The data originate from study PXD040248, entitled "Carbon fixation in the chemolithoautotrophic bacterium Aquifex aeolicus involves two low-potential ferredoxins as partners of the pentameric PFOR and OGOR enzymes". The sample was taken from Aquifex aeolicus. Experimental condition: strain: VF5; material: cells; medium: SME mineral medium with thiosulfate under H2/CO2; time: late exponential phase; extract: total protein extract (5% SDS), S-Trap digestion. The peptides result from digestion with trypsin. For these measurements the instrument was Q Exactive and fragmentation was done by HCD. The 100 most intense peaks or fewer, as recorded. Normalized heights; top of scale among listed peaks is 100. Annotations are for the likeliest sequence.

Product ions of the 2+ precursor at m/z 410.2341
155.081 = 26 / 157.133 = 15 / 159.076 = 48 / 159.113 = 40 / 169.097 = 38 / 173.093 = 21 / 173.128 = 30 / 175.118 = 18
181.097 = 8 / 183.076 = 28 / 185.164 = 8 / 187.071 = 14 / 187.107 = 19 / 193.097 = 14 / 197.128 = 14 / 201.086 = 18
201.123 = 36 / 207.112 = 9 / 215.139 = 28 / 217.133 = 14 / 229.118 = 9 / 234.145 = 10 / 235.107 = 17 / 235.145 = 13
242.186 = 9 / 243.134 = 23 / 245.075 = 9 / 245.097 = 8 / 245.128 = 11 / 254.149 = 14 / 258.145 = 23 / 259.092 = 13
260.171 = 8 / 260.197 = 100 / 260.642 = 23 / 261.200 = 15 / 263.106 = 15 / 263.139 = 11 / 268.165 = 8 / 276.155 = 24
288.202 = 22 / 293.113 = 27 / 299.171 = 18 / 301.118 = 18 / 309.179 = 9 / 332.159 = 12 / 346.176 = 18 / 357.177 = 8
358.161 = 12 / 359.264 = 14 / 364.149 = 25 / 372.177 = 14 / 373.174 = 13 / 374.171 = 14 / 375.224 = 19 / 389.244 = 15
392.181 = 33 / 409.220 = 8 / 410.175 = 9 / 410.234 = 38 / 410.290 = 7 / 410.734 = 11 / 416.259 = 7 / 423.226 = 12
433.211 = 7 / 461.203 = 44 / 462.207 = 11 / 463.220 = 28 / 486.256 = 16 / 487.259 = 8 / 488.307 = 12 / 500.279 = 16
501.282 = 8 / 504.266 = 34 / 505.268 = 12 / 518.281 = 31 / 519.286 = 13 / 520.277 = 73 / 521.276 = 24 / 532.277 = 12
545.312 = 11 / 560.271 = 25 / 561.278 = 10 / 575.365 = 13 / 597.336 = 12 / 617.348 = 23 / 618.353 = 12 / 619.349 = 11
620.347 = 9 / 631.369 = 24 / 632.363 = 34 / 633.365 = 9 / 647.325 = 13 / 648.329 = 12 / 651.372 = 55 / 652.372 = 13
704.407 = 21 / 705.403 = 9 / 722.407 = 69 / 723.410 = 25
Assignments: 169.10 -> b2+; 242.19 -> y2-H2O+; 260.20 -> y2+; 261.20 -> y2+ isotope; 332.16 -> b3+; 359.26 -> y3+; 364.15 -> int(AYE); 374.17 -> int(YEV-H2O); 392.18 -> int(YEV); 410.23 -> prec++; 410.73 -> prec++ isotope; 433.21 -> a4+; 461.20 -> b4+; 462.21 -> b4+ isotope; 463.22 -> int(AYEV); 488.31 -> y4+; 505.27 -> int(YEVI); 532.28 -> a5+; 560.27 -> b5+; 561.28 -> b5+ isotope; 651.37 -> y5+; 652.37 -> y5+ isotope; 722.41 -> y6+; 723.41 -> y6+ isotope
Candidates:
  PAYEVIK	probable
Theoretical neutral mass: 818.4538 Da; Precursor error: -0.2 ppm; Share of listed intensity explained: 32%; Bonds covered: 5 of 6; Organism: Aquifex aeolicus; Measured neutral mass: 818.454 Da; Stretches of unproven order: I6-K7